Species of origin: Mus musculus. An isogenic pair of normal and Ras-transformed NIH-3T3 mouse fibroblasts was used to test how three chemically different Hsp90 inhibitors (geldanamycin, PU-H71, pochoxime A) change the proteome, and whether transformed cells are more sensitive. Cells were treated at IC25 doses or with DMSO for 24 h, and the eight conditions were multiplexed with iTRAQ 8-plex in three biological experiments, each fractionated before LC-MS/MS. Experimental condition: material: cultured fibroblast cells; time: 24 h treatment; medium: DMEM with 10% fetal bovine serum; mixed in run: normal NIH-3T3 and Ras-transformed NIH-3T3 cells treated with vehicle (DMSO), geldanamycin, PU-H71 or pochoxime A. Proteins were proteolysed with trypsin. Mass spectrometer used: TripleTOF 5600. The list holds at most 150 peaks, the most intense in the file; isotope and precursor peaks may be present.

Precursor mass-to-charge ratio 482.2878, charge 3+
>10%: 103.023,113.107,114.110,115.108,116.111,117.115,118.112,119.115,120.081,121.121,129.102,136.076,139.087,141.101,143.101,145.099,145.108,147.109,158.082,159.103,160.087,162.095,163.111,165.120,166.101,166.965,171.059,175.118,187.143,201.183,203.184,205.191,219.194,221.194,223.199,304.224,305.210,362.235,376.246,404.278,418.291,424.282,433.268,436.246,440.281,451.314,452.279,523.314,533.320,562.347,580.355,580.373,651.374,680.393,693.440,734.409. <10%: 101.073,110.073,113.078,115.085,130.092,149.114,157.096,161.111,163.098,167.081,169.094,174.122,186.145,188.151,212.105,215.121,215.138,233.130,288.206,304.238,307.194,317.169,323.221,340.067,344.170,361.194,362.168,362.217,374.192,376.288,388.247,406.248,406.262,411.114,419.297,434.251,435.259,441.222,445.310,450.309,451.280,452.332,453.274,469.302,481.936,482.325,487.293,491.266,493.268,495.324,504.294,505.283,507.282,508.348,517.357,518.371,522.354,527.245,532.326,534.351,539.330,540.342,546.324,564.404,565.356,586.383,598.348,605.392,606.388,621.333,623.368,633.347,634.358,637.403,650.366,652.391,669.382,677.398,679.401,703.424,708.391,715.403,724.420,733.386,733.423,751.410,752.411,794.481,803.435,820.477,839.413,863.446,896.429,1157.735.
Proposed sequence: [+304.2054]-FAQTLEK[+304.2054] (0.99)
Calculated mass: 1443.8547 Da
Error: -9.1 ppm
Species: Mus musculus
Precursor neutral mass: 1443.842 Da
Ion assignments: 451.314 -> y1; 580.355 -> y2; 693.440 -> y3; 794.481 -> y4; 452.279 -> b1; 523.314 -> b2; 651.374 -> b3; 752.411 -> b4; 562.347 -> y2-H2O; 734.409 -> b4-H2O; 424.282 -> a1; 495.324 -> a2; 623.368 -> a3; 724.420 -> a4; 305.210 -> tag ion; 113.107 -> tag reporter; 114.110 -> tag reporter; 115.108 -> tag reporter; 116.111 -> tag reporter; 117.115 -> tag reporter; 118.112 -> tag reporter; 119.115 -> tag reporter; 121.121 -> tag reporter